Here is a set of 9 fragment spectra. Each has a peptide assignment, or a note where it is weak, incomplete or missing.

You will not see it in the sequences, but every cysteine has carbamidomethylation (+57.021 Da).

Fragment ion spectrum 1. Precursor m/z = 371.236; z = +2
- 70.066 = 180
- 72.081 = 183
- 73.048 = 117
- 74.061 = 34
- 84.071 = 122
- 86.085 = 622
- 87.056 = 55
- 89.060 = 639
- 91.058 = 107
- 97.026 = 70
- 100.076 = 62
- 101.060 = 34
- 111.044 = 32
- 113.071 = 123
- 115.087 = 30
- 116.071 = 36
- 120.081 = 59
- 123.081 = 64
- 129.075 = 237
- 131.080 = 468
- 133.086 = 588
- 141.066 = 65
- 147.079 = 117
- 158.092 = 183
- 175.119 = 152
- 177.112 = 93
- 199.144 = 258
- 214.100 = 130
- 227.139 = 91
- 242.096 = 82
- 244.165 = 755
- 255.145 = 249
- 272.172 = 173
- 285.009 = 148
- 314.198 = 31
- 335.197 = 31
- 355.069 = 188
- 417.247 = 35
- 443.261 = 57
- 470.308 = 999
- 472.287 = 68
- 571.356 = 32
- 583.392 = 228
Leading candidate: not identified

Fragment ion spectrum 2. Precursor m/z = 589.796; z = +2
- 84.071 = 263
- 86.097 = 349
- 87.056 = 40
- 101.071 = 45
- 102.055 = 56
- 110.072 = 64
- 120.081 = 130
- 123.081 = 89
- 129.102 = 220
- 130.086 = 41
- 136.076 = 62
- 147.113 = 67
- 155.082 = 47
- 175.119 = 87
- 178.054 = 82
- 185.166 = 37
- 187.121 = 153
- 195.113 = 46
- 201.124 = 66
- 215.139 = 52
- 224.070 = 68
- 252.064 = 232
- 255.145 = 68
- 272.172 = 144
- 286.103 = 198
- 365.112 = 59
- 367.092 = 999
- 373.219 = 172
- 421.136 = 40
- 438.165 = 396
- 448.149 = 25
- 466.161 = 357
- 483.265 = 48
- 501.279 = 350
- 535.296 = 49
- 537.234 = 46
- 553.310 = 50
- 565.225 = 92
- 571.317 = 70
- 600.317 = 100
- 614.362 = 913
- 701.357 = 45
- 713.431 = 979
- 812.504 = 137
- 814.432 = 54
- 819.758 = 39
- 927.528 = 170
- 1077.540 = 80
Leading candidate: YSQEGLQTPR (70%) or none of these (30%)
Fragment annotation:
- 175.119: y1
- 272.172: y2
- 373.219: y3
- 501.279: y4
- 614.362: y5
- 565.225: b5
- 255.145: y2-NH3
- 483.265: y4-H2O
- 537.234: a5
- 86.097: immonium L/I
- 101.071: immonium Q
- 102.055: immonium E
- 136.076: immonium Y

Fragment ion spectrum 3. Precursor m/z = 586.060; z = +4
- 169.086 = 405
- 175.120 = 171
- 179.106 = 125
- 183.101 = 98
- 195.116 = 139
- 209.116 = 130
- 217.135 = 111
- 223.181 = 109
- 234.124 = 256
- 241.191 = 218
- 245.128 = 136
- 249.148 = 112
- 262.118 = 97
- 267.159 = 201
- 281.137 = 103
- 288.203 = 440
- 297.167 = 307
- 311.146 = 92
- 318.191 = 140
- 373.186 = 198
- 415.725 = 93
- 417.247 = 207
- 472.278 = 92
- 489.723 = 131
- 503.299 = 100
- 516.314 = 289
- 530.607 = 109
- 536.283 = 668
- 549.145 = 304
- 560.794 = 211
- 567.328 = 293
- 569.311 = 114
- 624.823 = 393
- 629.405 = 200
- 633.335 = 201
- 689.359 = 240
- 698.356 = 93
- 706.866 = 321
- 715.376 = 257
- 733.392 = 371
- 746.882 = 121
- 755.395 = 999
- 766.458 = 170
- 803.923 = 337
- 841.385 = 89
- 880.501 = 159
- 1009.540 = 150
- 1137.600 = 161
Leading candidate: unassigned

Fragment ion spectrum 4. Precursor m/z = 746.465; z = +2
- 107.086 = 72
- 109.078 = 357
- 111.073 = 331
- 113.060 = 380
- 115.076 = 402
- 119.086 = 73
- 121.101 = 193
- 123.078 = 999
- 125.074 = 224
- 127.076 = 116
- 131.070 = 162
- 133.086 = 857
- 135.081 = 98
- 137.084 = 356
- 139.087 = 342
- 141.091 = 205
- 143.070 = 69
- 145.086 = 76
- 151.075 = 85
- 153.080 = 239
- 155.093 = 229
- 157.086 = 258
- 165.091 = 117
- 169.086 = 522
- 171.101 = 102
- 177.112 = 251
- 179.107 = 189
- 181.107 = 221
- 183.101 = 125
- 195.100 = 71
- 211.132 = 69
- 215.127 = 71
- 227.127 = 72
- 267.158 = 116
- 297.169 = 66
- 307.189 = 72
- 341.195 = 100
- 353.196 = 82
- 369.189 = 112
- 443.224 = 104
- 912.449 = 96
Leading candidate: no peptide assigned

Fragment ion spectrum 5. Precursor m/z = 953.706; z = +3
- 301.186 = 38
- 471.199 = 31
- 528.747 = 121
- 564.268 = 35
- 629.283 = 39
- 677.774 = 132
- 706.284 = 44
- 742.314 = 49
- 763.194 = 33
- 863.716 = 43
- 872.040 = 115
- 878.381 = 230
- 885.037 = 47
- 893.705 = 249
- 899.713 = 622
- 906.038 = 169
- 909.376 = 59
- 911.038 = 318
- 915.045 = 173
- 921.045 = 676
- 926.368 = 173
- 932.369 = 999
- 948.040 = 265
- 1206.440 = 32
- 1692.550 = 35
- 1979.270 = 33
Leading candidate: unassigned

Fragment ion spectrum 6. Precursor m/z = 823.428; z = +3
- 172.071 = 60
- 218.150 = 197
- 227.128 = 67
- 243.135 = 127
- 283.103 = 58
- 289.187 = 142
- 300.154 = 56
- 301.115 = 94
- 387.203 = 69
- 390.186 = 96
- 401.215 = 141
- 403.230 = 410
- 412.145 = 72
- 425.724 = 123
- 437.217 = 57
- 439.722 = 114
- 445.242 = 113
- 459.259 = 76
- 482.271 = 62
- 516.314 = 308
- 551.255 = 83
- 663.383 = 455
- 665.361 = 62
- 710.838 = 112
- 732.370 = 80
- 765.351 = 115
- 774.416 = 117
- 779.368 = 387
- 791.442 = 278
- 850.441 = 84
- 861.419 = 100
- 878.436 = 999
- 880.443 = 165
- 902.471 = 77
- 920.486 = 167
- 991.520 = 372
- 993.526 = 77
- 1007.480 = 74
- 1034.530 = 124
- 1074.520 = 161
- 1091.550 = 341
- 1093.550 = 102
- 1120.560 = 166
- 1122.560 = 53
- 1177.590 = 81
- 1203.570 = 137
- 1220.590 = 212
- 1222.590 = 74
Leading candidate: no peptide assigned

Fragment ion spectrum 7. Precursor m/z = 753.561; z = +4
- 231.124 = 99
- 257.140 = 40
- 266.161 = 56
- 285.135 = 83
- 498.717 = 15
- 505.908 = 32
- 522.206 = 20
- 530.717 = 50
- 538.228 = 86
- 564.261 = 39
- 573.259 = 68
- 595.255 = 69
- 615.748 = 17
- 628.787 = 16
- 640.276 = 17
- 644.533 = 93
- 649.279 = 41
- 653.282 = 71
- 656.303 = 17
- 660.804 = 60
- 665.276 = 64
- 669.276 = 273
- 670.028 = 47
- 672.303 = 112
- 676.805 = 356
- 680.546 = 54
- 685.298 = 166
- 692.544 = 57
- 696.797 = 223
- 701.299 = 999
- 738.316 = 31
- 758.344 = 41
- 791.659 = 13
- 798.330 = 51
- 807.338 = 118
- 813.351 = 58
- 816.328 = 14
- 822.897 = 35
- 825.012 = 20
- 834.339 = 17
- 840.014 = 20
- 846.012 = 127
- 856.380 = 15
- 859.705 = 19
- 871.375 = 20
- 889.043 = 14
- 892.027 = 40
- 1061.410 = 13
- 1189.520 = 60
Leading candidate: unassigned

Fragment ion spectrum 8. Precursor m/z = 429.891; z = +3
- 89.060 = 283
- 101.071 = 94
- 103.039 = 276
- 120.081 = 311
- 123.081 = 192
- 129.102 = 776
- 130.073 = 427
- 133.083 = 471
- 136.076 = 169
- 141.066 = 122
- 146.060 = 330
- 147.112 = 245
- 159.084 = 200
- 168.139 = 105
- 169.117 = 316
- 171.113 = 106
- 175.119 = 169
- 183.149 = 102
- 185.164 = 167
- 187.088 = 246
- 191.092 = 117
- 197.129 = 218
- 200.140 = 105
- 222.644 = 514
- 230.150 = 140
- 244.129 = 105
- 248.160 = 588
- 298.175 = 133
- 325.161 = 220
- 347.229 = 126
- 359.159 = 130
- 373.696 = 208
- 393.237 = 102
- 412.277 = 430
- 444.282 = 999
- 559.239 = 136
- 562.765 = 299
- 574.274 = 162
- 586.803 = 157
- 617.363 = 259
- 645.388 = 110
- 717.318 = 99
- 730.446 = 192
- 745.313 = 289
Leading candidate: ADDKEWVPVTK (95%)
Molecular formula: C58H90N14O19
Monoisotopic mass: 1286.6507 Da
Matched intensity: 40%
Fragment annotation:
- 147.112: y1
- 248.160: y2
- 347.229: y3
- 444.282: y4
- 222.644: y4++
- 559.239: b5
- 745.313: b6
- 129.102: y1-H2O
- 230.150: y2-H2O
- 562.765: b10-NH3++
- 717.318: a6
- 298.175: internal-PVT

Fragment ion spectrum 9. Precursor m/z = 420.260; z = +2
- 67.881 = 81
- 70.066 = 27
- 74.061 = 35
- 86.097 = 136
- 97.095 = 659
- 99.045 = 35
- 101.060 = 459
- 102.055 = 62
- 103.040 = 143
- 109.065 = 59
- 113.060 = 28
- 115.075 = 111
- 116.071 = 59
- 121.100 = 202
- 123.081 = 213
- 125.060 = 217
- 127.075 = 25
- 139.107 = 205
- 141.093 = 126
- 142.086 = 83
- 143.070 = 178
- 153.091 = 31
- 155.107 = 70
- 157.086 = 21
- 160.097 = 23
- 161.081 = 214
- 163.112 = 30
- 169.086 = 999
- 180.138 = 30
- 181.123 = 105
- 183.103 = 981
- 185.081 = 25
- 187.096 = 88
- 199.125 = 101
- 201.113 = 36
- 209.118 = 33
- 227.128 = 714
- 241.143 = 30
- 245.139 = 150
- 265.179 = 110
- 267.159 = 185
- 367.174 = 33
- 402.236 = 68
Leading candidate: no peptide assigned

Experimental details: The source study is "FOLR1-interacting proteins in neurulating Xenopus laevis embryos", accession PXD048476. Species: Xenopus laevis. The sample was digested using trypsin. Note that the instrument was Q Exactive.